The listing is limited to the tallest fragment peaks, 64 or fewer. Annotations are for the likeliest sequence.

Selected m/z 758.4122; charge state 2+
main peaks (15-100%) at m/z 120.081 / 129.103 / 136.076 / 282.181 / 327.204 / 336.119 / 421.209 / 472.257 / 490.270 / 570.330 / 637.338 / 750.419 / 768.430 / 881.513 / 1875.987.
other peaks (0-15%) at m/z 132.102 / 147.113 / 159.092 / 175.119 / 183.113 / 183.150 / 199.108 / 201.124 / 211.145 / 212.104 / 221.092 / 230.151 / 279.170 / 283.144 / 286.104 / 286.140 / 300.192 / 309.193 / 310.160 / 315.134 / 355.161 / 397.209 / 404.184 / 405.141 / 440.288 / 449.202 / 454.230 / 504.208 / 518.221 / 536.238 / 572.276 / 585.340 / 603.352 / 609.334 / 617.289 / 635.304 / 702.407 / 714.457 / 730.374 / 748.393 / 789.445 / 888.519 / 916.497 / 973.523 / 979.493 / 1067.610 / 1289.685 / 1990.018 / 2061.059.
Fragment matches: 132.10 (y1 +L); 279.17 (y2 +F); 570.33 (y4 +KY); 768.43 (y6 +PT); 881.51 (y7 +L); 1067.61 (y9 +SV); 221.09 (b2 +YG); 336.12 (b3 +D); 449.20 (b4 +L); 536.24 (b5 +S); 635.30 (b6 +V); 748.39 (b7 +L); 750.42 (y6-H2O); 518.22 (b5-H2O); 617.29 (b6-H2O); 730.37 (b7-H2O); 421.21 (a4); 183.11 (int(LS-H2O)); 183.15 (int(LP-CO)); 199.11 (int(PT)); 201.12 (int(LS)); 211.15 (int(LP)); 230.15 (int(TK)); 282.18 (int(LSV-H2O)); 286.14 (int(GDL)); 300.19 (int(LSV)); 309.19 (int(PTK-H2O)); 327.20 (int(PTK)); 440.29 (int(LPTK)); 490.27 (int(PTKY)); 637.34 (int(PTKYF)); 120.08 (immonium F); 136.08 (immonium Y)
Candidates, best first: {"YGDLSVLPTKYFL": "secure"}
Elemental formula: C74H110N14O20
Calculated monoisotopic mass: 1514.8021 Da
Precursor mass error: +5.1 ppm
Bonds covered: 9 of 12
Peptide ends: one end was not made by the enzyme
Order not shown by the fragments: Y1-G2, P8-T9, K10-Y11

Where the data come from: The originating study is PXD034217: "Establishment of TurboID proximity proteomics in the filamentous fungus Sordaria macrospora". The sample originates from Sordaria macrospora. Sample details: material: mycelium; medium: Sordaria Westergaard's medium with 50 nM biotin and 40 mg/L arginine; time: 4 days growth; treatment: biotin boost 10 µM, 30 min; extract: biotin affinity purification (Strep-Tactin). The proteins were cleaved with trypsin. Spectra were acquired on Q Exactive HF. The software merged each recognised isotope cluster into one peak at charge 1.